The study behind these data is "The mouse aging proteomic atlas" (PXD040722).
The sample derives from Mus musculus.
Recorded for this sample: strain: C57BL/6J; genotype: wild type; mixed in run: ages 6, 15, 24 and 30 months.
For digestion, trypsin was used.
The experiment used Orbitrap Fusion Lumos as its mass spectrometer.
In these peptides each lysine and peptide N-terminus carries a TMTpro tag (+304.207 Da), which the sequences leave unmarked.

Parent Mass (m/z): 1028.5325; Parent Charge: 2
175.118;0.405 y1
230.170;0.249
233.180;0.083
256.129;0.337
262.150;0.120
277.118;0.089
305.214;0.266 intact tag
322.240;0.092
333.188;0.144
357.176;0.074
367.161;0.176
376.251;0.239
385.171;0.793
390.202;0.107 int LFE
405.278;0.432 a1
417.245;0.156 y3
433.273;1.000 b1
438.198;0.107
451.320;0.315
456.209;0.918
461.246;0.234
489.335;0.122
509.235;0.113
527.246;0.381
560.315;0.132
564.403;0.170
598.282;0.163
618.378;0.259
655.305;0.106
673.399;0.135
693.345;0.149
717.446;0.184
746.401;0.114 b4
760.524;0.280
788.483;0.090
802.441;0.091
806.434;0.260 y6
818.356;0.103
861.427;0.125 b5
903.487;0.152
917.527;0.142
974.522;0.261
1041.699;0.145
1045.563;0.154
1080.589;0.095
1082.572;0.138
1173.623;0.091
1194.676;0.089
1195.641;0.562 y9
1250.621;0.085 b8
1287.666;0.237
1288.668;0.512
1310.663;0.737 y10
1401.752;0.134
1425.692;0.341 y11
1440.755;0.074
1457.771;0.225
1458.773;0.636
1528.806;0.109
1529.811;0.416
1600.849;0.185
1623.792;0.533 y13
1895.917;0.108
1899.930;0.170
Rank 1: QPTN[+0.9840]DLFEIFEIER, probability 0.99
Modified residues: deamidation on N4
Molecular formula: C87[13C]7H143N19[15N]2O30
Theoretical neutral mass: 2055.0485 Da
Explained intensity: 33%
Backbone bonds with an ion: 7 of 13
Protein: Nephronectin (Npnt, Q91V88)
Protein positions: 390-403
Taxon: Mus musculus
Precursor neutral mass: 2055.050 Da
Residues the ladder does not order: P2-T3, L6-E8, I9-E11, I12-E13